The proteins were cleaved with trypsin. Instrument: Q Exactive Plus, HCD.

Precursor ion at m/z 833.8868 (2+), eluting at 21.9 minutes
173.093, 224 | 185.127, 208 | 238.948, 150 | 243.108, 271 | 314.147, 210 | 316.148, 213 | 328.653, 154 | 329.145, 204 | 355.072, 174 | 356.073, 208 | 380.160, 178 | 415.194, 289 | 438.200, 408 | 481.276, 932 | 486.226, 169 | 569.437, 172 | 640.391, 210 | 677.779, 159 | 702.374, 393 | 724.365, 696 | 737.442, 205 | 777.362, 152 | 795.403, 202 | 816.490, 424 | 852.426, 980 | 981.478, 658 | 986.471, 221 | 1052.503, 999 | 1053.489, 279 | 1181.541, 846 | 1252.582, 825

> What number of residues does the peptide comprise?
Its length is 19 residues.

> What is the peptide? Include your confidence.
TAGGQAEAEGAGGEPGAAR(+10), probability 99%

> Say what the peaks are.
| m/z | ion |
|---|---|
| 173.09 | b2 |
| 185.13 | y1 |
| 243.11 | internal GGQ |
| 314.15 | internal AGGQ |
| 329.15 | internal QAE |
| 415.19 | b5 |
| 481.28 | y5 |
| 486.23 | b6 |
| 724.37 | y8 |
| 795.40 | y9 |
| 852.43 | y10 |
| 981.48 | y11 |
| 1052.50 | y12 |
| 1181.54 | y13 |
| 1252.58 | y14 |

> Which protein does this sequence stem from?
Nucleotide sugar transporter SLC35D2 (SLC35D2, Q76EJ3), residues 2 to 20.

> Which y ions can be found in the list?
y1, y5, y8, y9, y10, y11, y12, y13 and y14.

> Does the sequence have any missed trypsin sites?
No site was missed.